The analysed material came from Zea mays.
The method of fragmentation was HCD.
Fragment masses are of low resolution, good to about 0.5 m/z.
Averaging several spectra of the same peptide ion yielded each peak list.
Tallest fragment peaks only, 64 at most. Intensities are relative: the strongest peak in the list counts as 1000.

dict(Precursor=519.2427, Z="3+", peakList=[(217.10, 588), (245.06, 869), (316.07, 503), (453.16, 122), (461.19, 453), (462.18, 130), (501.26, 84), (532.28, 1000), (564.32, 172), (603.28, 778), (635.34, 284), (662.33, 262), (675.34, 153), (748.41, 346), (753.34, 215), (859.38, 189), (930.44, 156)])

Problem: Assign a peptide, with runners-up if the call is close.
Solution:
* DEAYFAANAAAQASR (0.99)

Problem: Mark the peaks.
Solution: 461.19: y(4), 532.28: y(5) +A, 603.28: y(6) +A, 859.38: y(9) +ANA, 930.44: y(10) +A, 245.06: b(2) +DE, 316.07: b(3) +A, 217.10: a(2), 462.18: y(4)+i

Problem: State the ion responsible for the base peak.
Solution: The peak at m/z 532.28 is assigned to y(5), which represents the last 5 residues (AQASR), charge 1+.

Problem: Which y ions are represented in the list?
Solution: y4, y5, y6, y9 and y10.

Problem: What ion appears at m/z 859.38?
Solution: m/z: 859.38 | Ion: y(9) | Description: the last 9 residues (ANAAAQASR), charge 1+